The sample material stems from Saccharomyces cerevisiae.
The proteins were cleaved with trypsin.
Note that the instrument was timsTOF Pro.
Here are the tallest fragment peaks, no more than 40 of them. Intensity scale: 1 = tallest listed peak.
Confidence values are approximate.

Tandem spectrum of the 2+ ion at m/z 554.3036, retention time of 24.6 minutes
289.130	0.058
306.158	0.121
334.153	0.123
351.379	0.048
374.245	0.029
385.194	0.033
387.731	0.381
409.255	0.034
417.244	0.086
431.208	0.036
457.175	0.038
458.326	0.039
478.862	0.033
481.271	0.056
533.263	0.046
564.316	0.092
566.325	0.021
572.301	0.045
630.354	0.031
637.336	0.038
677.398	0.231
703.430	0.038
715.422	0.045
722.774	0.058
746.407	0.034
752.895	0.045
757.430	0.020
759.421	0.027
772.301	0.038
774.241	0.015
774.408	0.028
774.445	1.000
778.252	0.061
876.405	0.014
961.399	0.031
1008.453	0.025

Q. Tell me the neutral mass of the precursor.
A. A neutral mass of 1106.593 Da follows from (m/z − 1.00728) × 2.

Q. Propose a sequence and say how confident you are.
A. FWPLFIER (99%)

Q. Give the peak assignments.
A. 774.445 is y6 | 387.731 is y6^2 | 677.398 is y5 | 334.153 is b2 | 306.158 is a2 | 564.316 is y4 | 417.244 is y3 | 431.208 is b3 | 374.245 is internal-LFI | 757.430 is y6-NH3